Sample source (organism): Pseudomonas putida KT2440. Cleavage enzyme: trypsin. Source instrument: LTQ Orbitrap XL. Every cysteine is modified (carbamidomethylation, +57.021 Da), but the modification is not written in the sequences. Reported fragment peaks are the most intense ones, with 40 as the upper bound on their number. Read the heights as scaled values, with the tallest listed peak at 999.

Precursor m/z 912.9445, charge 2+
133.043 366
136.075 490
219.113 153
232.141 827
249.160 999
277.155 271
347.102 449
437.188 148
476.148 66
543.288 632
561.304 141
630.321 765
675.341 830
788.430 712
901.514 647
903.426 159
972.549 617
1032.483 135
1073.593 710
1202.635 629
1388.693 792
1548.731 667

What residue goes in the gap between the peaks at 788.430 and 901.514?
The residue mass of leucine or isoleucine (L/I) is 113.084, which matches the gap of 113.084.

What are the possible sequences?
#1 YICGEETALINSLEGR, probability 99%

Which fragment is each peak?
mz,ion
232.14,y2
561.30,y5
675.34,y6
788.43,y7
901.51,y8
972.55,y9
1073.59,y10
1202.64,y11
1388.69,y13
1548.73,y14
277.16,b2
437.19,b3
543.29,y5-H2O
249.16,a2
347.10,int. CGE
476.15,int. CGEE
133.04,imm C(cam)
136.08,imm Y

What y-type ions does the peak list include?
y2, y5, y6, y7, y8, y9, y10, y11, y13 and y14.

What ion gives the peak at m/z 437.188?
The ion observed at m/z 437.188 is b3. It represents the first 3 residues (YIC), charge 1+.